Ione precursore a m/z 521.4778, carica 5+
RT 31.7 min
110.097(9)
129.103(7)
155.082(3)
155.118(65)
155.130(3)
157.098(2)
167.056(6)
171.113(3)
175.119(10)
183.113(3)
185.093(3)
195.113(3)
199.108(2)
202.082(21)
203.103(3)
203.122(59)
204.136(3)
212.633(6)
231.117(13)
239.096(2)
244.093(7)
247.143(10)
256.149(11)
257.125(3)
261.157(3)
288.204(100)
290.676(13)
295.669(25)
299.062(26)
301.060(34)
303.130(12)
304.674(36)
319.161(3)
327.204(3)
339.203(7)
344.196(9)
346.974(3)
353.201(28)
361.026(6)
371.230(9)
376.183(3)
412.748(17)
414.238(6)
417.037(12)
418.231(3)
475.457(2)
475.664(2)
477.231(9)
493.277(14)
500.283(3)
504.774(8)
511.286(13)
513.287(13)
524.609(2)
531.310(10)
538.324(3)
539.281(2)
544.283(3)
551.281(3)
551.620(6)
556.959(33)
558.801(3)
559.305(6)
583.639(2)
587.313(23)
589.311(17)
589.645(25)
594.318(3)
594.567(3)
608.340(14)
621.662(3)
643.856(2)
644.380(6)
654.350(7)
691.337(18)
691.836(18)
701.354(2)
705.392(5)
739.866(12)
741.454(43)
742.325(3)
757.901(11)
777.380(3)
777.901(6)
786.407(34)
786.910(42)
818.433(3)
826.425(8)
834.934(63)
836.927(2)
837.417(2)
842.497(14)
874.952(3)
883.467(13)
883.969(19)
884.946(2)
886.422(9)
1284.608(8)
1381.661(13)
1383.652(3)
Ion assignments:
* 288.204 = y2
* 834.934 = y16(2+)
* 203.122 = a2
* 786.910 = y15(2+)+i
* 786.407 = y15(2+)
* 556.959 = y16(3+)
* 589.645 = y17(3+)+i
* 587.313 = y10(2+)
* 883.969 = y17(2+)+i
* 589.311 = y17(3+)
* 608.340 = PTKSPP internal
* 493.277 = y8(2+)
* 511.286 = PTKSP internal
* 883.467 = y17(2+)
* 231.117 = b2
* 757.901 = y14(2+)
* 175.119 = y1
* 826.425 = y16-17(2+)
* 777.901 = y15-17(2+)
* 414.238 = PTKS internal
* 621.662 = y18(3+)
* 500.283 = y4
* 558.801 = y9(2+)
* 327.204 = PTK internal
* 874.952 = y17-17(2+)
* 643.856 = y11(2+)
* 524.609 = y15(3+)
* 475.457 = y23(5+)
Peptide candidates: {"VMPTKSPPPPGGGNLGMNSRKPDLR": "confident"}
Modifications: none; Formula: C111H187N35O33S2; Monoisotopic mass: 2602.3472 Da; Intensity explained: 45%; Cleavages seen: 13 of 24

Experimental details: This one is from Homo sapiens. Digestion protease: trypsin. Tandem mass spectra were obtained by HCD.